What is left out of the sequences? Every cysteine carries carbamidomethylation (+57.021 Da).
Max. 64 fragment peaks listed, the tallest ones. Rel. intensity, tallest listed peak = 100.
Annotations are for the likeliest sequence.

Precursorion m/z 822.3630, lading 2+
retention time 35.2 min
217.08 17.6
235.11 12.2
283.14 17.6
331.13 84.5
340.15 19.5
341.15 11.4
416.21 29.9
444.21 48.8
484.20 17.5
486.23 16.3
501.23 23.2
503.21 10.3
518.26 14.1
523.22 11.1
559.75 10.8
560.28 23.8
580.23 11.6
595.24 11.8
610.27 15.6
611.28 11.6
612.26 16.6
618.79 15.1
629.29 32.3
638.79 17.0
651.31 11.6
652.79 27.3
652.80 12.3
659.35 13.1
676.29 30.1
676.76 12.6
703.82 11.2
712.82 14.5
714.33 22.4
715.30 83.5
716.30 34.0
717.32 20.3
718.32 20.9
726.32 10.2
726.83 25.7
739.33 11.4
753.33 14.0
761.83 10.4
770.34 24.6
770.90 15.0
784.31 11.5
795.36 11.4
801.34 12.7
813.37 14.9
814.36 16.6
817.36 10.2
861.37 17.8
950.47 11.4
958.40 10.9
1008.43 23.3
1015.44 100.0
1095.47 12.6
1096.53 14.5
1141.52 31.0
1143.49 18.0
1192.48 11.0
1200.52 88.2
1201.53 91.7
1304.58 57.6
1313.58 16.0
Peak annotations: y3 +FSS = 340.15, y4 +Y = 503.21, y6 +PD = 715.30, y8 +DK = 958.40, y9 +G = 1015.44, y10 +Q = 1143.49, y11 +G = 1200.52, y12 +L = 1313.58, y13++ +N = 714.33, b2 +SE = 217.08, b3 +N = 331.13, b4 +L = 444.21, b5 +G = 501.23, b6 +Q = 629.29, b8 +GD = 801.34, b11 +KPD = 1141.52, b12 +Y = 1304.58, b12++ = 652.79, b13++ +F = 726.32, y14-NH3++ = 770.34, b5-NH3 = 484.20, b6-H2O = 611.28, b6-NH3 = 612.26, b8-NH3 = 784.31, b13-H2O++ = 717.32, a4 = 416.21, parent-H2O++ = 813.37, int FS = 235.11, int PDYF = 523.22, y11 iso1 = 1201.53
Proposed peptides:
1) SENLGQGDKPDYFSS, 99%
Modified residues: none; Elemental formula: C70H102N18O28; Matched intensity: 65%; Backbone bonds with an ion: 11 of 14; From protein: Replication protein A 70 kDa DNA-binding subunit (RPA1, P27694); Position in protein: 450-464; Protein's organism: Homo sapiens; Measured neutral mass: 1642.711 Da; Specificity: one end was not made by the enzyme

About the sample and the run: The sample was prepared from Homo sapiens. The sample: strain: FreeStyle 293-F; material: cells; treatment: vehicle (DMSO); time: 10 min. The enzyme used for digestion was trypsin.